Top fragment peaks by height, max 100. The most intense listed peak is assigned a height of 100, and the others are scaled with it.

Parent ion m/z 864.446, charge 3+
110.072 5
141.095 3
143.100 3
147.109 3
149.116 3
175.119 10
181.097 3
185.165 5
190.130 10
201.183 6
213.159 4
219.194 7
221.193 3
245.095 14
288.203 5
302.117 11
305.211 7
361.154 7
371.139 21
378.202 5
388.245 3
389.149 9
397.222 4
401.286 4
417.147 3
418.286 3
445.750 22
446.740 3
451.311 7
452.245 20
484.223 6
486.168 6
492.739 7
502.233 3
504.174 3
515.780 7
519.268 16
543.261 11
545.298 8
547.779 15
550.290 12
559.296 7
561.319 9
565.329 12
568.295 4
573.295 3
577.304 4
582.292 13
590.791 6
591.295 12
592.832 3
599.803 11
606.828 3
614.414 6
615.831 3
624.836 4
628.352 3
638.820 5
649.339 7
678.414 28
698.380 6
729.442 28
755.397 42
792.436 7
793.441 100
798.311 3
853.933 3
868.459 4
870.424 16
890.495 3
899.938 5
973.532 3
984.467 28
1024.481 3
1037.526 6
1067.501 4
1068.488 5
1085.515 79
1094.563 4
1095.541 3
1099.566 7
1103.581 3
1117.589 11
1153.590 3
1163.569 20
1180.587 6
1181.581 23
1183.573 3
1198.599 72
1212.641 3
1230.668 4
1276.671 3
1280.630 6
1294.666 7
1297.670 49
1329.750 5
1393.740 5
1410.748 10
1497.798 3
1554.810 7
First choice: (+304.21)-M(+15.99)LLDPM(+15.99)GSIVLTNDGHC(+57.02)ILR [very strong, 99%]
Elemental formula: C103[13C]7H187N30[15N]O34S3; Bonds covered: 19 of 19
Annotation: 793.441 = b_4; 1085.515 = y_9; 1198.599 = y_10; 1297.670 = y_11; 755.397 = y_6; 678.414 = b_3; 984.467 = y_8; 729.442 = b_4-CH4SO; 1181.581 = b_8; 1163.569 = b_8-H2O; 452.245 = b_1; 870.424 = y_7; 245.095 = internal PM(+15.99); 565.329 = b_2; 591.295 = y_10-NH3²⁺; 302.117 = internal PM(+15.99)G; 543.261 = y_9²⁺; 599.803 = y_10²⁺; 1117.589 = b_8-CH4SO; 1410.748 = y_12; 175.119 = y_1; 389.149 = internal PM(+15.99)GS; 561.319 = y_4; 1554.810 = y_14; 305.211 = intact tag; 492.739 = y_8²⁺; 649.339 = y_11²⁺; 1294.666 = b_9; 1280.630 = y_11-NH3; 484.223 = y_8-NH3²⁺; 590.791 = y_10-H2O²⁺; 614.414 = b_3-CH4SO; 1037.526 = b_6; 1180.587 = y_10-H2O; 698.380 = y_5; 110.072 = imm. H; 378.202 = y_6²⁺; 185.165 = internal IV-CO; 288.203 = y_2; 1068.488 = y_9-NH3; 899.938 = y_16²⁺; 1393.740 = b_10; 1094.563 = b_7; 401.286 = y_3; 213.159 = internal IV; 1230.668 = b_9-CH4SO; 1067.501 = y_9-H2O; 890.495 = b_5; 973.532 = b_6-CH4SO; 1153.590 = a_8; 1497.798 = y_13; 502.233 = internal PM(+15.99)GSI; 1276.671 = b_9-H2O

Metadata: Species of origin: Phaeodactylum tricornutum. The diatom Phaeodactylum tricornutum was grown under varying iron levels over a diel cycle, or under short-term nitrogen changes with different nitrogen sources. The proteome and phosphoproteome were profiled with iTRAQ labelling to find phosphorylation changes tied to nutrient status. Sample details: material: cells. Digestion protease: trypsin. Acquisition was done on LTQ Orbitrap Velos.